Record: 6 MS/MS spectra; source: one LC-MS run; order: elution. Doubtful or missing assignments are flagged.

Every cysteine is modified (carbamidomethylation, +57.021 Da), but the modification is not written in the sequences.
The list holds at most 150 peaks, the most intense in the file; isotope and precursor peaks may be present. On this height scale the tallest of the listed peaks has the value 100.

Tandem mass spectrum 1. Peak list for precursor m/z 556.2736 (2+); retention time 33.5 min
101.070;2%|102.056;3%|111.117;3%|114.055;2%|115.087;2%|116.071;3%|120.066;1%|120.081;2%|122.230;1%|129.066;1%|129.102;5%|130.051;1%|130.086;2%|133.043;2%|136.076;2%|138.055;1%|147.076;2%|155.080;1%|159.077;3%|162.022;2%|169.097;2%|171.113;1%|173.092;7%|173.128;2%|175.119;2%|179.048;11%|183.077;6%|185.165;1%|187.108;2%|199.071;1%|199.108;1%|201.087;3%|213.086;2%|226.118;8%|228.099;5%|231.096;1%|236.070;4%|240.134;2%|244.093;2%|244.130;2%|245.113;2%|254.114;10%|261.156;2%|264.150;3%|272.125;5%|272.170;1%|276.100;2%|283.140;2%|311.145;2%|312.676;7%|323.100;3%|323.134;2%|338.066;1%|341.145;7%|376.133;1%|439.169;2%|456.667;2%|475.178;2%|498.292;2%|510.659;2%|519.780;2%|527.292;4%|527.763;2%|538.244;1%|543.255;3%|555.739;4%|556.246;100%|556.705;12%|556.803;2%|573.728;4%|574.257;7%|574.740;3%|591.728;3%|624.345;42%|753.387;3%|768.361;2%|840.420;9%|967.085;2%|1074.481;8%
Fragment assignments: none
Assignment: unidentified

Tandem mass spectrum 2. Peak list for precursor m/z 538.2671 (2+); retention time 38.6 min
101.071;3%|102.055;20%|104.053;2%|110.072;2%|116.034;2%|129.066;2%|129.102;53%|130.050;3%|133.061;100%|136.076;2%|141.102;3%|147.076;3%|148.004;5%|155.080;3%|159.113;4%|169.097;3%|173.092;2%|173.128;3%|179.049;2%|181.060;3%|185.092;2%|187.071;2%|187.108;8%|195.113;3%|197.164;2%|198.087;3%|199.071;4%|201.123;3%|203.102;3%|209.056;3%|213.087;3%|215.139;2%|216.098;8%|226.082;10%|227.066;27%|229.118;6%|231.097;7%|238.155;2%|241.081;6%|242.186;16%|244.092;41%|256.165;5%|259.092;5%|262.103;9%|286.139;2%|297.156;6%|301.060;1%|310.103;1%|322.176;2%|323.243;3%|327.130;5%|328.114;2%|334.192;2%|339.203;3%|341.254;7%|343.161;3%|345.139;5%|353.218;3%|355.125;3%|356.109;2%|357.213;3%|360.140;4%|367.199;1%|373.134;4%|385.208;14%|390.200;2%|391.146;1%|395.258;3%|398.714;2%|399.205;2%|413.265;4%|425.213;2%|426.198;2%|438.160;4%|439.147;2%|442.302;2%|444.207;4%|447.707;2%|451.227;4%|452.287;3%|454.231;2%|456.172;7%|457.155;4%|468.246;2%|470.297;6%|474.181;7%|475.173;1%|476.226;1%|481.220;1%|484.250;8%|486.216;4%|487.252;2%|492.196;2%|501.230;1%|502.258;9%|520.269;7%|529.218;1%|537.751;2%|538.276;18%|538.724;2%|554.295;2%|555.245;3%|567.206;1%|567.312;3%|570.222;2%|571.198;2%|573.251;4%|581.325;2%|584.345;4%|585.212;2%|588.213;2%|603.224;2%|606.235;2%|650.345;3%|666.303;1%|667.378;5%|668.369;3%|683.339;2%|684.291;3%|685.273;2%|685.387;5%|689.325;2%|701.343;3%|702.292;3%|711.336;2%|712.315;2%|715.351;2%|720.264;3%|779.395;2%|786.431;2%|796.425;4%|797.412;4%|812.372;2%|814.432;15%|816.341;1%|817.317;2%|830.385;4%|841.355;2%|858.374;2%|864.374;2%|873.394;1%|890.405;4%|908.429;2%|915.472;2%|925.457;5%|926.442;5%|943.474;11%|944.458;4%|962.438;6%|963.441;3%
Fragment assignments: 133.061 is y1, 262.103 is y2, 391.146 is y3, 492.196 is y4, 606.235 is y5, 962.438 is y8, 242.186 is b2, 341.254 is b3, 470.297 is b4, 584.345 is b5, 685.387 is b6, 814.432 is b7, 943.474 is b8, 116.034 is y1-NH3, 244.092 is y2-H2O, 373.134 is y3-H2O, 474.181 is y4-H2O, 816.341 is y7-H2O, 817.317 is y7-NH3, 323.243 is b3-H2O, 452.287 is b4-H2O, 567.312 is b5-NH3, 667.378 is b6-H2O, 334.192 is b6-H2O++, 796.425 is b7-H2O, 398.714 is b7-H2O++, 399.205 is b7-NH3++, 925.457 is b8-H2O, 926.442 is b8-NH3, 442.302 is a4, 786.431 is a7, 915.472 is a8, 198.087 is int NT-H2O, 201.123 is int VE-CO, 203.102 is int TE-CO, 213.087 is int TE-H2O, 216.098 is int NT, 229.118 is int VE, 231.097 is int TE, 241.081 is int EE-H2O, 259.092 is int EE, 327.130 is int ENT-H2O, 339.203 is int KVE-H2O, 343.161 is int VEN, 345.139 is int ENT, 357.213 is int KVE, 360.140 is int TEE, 444.207 is int VENT, 102.055 is immonium E, 963.441 is y8 isotope
Assignment: IKVENTEEN, 99%
Chemical formula: C44H74N12O19
Calculated mass: 1074.5193 Da
Mass error: +0.3 ppm
Share of listed intensity explained: 49%
Bond coverage: 8 of 8
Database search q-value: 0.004
Taxon: Mus musculus

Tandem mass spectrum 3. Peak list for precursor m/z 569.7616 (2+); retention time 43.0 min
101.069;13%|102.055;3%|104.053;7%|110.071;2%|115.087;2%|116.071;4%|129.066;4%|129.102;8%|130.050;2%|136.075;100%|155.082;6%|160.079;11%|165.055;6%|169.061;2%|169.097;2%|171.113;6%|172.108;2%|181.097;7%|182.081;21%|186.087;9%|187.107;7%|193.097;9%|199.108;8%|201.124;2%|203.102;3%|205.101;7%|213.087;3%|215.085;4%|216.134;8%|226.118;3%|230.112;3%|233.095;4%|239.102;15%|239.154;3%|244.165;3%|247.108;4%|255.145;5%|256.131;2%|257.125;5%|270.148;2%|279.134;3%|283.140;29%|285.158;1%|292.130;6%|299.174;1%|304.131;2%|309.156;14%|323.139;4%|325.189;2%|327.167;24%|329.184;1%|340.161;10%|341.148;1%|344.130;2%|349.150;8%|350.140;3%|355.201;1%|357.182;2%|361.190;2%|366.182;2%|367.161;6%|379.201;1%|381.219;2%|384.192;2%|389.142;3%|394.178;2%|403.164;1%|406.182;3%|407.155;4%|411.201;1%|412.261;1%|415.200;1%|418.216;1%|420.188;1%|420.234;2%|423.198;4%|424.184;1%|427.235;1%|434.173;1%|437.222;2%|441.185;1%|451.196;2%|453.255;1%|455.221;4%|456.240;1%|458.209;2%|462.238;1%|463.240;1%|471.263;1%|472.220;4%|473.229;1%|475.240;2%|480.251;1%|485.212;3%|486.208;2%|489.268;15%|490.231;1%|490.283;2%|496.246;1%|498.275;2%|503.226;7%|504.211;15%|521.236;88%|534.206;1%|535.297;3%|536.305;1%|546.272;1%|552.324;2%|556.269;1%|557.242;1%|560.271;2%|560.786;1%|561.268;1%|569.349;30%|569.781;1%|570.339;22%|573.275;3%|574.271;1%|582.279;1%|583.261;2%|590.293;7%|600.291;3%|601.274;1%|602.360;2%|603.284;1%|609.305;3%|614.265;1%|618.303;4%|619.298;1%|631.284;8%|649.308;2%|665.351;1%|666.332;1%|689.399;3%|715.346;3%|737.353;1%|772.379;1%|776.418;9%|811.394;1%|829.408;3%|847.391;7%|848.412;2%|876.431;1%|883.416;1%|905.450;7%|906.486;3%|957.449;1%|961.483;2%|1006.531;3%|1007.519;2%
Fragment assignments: 182.081 is y1, 239.102 is y2, 367.161 is y3, 424.184 is y4, 521.236 is y5, 847.391 is y8, 129.066 is b2, 292.130 is b3, 490.231 is b5, 715.346 is b7, 957.449 is b10, 349.150 is y3-H2O, 407.155 is y4-NH3, 504.211 is y5-NH3, 472.220 is b5-H2O, 101.069 is a2, 462.238 is a5, 155.082 is int PG, 171.113 is int PT-CO, 181.097 is int PT-H2O, 186.087 is int GQ, 199.108 is int PT, 226.118 is int QP, 230.112 is int TQ, 283.140 is int QPG, 309.156 is int PTQ-H2O, 327.167 is int PTQ, 340.161 is int PGQG, 411.201 is int QPGQ, 136.075 is immonium Y, 463.240 is a5 isotope
Assignment: GAYPTQPGQGY, 98%
Chemical formula: C51H71N13O17
Calculated mass: 1137.5091 Da
Mass error: -0.4 ppm
Share of listed intensity explained: 53%
Bond coverage: 8 of 10
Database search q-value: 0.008

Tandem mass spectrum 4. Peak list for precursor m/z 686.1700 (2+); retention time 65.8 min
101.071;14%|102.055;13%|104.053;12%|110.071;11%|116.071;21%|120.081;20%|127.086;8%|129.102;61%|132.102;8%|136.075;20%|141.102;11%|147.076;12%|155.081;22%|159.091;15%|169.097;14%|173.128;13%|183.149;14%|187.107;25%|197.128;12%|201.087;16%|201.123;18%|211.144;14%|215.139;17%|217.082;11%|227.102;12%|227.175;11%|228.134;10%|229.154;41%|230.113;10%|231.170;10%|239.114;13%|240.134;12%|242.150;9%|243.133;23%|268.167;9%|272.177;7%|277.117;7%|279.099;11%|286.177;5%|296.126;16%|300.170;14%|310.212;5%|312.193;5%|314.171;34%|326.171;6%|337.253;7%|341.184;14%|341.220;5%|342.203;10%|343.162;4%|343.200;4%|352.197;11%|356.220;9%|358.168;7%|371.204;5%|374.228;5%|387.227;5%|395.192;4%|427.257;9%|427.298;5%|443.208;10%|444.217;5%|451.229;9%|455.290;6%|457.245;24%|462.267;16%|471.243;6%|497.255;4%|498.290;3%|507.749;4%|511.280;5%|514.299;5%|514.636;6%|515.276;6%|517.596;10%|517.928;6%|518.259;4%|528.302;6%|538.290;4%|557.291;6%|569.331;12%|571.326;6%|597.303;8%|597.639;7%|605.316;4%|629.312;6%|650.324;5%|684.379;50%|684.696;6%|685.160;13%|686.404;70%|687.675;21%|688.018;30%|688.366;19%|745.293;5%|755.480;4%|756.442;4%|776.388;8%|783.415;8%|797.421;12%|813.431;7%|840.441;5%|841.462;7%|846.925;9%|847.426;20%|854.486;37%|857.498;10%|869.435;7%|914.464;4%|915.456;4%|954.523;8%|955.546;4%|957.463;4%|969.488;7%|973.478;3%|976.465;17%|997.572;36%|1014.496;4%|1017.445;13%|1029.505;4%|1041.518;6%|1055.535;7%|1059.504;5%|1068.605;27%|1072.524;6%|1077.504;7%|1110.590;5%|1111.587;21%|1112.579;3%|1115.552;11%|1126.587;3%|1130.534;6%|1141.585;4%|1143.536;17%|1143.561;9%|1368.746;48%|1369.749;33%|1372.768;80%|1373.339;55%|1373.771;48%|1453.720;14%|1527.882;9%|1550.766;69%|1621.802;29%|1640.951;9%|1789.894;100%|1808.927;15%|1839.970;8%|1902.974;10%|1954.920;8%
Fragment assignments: none
Assignment: no confident match

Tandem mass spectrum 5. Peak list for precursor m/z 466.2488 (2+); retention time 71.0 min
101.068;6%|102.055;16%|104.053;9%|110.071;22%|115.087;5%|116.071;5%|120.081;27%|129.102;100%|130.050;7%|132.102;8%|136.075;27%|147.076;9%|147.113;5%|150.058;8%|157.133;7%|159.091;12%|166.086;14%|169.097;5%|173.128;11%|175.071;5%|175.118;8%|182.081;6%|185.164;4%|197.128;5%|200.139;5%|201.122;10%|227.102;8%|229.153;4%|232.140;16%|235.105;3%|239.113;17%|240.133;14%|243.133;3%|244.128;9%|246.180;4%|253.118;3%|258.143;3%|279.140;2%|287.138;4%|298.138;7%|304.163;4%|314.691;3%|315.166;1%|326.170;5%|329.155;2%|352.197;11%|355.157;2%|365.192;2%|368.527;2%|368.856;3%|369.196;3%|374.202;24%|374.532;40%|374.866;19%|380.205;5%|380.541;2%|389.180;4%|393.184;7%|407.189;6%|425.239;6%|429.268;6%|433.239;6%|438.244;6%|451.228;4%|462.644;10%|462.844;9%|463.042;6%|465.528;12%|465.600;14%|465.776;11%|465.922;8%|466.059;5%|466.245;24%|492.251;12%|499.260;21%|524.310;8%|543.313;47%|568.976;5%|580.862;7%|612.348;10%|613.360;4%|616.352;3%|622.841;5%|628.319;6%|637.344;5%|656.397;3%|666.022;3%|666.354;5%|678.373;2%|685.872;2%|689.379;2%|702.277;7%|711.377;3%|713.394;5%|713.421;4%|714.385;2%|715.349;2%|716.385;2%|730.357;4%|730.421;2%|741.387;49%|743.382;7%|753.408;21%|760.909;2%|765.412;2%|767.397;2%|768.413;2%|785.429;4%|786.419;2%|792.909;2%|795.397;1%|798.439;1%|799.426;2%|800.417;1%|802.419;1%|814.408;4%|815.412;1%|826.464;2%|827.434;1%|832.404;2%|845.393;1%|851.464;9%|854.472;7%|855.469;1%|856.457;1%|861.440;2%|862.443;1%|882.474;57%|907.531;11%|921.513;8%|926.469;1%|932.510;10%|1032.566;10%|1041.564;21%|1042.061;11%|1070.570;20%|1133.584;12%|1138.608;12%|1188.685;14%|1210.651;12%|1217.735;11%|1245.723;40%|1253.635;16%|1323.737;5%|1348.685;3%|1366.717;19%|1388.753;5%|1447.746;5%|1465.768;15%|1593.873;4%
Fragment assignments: none
Assignment: unassigned

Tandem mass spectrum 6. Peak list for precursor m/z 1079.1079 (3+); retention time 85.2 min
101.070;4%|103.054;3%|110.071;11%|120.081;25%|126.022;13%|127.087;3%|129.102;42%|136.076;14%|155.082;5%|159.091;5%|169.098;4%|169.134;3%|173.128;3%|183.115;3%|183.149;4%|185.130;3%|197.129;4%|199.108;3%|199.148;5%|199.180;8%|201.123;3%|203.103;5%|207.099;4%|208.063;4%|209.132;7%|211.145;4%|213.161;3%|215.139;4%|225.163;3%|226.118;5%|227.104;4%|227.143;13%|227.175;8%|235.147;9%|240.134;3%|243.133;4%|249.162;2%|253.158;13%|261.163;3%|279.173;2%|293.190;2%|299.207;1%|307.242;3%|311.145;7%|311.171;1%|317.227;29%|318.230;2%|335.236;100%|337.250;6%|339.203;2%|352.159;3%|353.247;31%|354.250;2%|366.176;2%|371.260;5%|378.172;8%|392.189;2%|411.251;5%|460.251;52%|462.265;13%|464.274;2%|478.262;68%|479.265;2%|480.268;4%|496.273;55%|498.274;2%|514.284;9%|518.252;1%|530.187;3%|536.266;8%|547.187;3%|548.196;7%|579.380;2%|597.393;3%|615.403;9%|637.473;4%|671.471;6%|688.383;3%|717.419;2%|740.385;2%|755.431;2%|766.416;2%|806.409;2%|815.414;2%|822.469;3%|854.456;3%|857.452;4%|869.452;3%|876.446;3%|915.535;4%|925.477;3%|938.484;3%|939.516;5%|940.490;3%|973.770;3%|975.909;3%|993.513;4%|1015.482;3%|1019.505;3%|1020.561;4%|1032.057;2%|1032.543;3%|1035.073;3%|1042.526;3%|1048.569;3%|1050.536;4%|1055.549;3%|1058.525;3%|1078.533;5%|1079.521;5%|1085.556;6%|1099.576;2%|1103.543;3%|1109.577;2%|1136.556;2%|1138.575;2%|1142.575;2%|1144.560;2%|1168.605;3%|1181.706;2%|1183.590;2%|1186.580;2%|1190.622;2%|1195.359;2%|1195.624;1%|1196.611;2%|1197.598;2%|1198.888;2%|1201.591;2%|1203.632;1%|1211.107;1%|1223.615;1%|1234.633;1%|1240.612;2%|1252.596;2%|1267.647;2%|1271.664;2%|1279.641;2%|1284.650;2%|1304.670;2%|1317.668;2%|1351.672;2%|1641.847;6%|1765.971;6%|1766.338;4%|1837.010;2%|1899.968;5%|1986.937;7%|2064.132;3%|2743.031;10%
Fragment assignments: none
Assignment: no confident match

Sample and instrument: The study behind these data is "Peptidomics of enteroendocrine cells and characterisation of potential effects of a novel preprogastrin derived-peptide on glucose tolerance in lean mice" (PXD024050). Species: Mus musculus. These peptides were analyzed without prior protease digestion. Measured on Q Exactive.